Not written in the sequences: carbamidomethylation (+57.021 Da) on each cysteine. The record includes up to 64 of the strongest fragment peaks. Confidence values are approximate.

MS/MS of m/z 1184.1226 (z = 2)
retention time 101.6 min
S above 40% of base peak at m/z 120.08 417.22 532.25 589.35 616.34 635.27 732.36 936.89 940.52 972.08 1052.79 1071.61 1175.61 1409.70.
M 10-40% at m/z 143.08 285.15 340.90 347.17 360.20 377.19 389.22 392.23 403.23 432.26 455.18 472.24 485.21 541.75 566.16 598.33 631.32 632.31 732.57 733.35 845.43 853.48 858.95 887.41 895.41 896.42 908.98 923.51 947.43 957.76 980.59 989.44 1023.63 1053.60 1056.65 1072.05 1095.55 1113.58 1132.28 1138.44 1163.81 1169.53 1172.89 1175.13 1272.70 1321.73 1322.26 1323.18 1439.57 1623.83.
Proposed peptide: AAFGLGVGATILNSSLYTVDGGQR
ID confidence: 0.99
Modified residues: none
Chemical formula: C104H167N29O34
Theoretical neutral mass: 2366.2230 Da
Precursor error: +3.2 ppm
Backbone bonds with an ion: 13 of 23
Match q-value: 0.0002
Residues the ladder does not order: F3-G4, L5-V7, G8-A9, T10-I11, N13-S14, S15-L16, G22-R24
Peak annotations: 120.08 is F immonium, 143.08 is b2, 347.17 is b4, 360.20 is y3, 417.22 is y4, 532.25 is y5, 598.33 is b7-H2O, 616.34 is b7, 631.32 is y6, 732.36 is y7, 895.41 is y8, 940.52 is b11-H2O, 1053.60 is b12-H2O, 1071.61 is b12, 1095.55 is y10, 1175.13 is precursor-H2O 2+, 1175.61 is precursor-NH3 2+, 1272.70 is b14, 1409.70 is y13, 1623.83 is y15

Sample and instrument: The sample analysed here came from Morus alba. Sample conditions: material: suspension culture cells; extract: total protein, phenol extraction, tryptic digest. Protease used: trypsin. The peptide ions were fragmented by CID; the mass spectrometer was 6550 iFunnel Q-TOF LC/MS.